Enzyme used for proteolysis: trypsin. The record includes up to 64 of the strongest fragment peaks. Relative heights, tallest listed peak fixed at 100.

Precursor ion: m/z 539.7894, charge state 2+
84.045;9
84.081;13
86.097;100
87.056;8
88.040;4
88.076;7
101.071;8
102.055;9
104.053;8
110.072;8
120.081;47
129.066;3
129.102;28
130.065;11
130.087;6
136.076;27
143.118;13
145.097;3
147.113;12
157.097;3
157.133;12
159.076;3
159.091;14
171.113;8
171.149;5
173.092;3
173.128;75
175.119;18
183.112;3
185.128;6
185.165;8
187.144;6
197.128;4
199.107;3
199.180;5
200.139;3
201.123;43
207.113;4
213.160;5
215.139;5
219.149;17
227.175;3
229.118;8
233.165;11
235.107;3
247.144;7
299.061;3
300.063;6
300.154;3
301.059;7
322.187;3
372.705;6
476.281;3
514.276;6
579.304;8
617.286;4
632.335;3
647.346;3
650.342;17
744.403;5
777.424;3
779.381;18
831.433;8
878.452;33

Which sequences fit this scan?
TVVEAWAFR (confidence 0.99)

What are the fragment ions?
175.119 (y1) | 322.187 (y2) | 579.304 (y4) | 650.342 (y5) | 779.381 (y6) | 878.452 (y7) | 201.123 (b2) | 183.112 (b2-H2O) | 173.128 (a2) | 300.154 (internal VEA) | 84.045 (Imm-E-H2O) | 102.055 (Imm-E) | 120.081 (Imm-F) | 159.091 (Imm-W)

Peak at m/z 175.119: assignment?
The peak at m/z 175.119 belongs to y1, i.e. the last residue (R), charge 1+.

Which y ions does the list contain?
y1, y2, y4, y5, y6 and y7.

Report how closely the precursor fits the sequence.
Theoretical m/z = 539.7876, thus error = +3.3 ppm.

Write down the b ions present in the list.
b2.